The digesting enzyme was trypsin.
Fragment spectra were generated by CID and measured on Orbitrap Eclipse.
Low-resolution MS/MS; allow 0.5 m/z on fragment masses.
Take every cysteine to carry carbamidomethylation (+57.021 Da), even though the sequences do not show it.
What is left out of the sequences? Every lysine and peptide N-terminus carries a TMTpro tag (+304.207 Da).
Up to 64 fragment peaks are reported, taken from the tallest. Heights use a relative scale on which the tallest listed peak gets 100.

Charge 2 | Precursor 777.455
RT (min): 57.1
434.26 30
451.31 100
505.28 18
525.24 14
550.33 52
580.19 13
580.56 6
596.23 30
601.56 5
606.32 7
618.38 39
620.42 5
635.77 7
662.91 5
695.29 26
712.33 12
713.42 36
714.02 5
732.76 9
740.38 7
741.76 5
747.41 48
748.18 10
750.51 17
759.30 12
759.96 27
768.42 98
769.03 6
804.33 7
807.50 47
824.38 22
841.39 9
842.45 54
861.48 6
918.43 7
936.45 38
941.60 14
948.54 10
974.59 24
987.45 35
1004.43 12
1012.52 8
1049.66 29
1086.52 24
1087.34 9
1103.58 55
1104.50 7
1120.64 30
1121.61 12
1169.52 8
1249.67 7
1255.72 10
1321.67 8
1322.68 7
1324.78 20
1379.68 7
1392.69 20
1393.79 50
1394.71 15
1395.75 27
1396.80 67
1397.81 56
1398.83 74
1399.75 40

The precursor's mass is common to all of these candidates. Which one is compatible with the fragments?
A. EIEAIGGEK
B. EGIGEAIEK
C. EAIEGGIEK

Chosen: C (EAIEGGIEK). Looking at matched b and y ions, we get 8 for A, 7 for B and 16 for C.

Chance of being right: 99%
Fragment assignments: b1 = 434.26 | y1 = 451.31 | b2 = 505.28 | y7^2 = 525.24 | b3 = 618.38 | b4 = 747.41 | y4 = 750.51 | precursor-H2O^2 = 768.42 | b5 = 804.33 | y5 = 807.50 | b6 = 861.48 | y6-H2O = 918.43 | y6 = 936.45 | b7 = 974.59 | y7 = 1049.66 | b8 = 1103.58 | b8 M+1 = 1104.50 | y8 = 1120.64 | y8 M+1 = 1121.61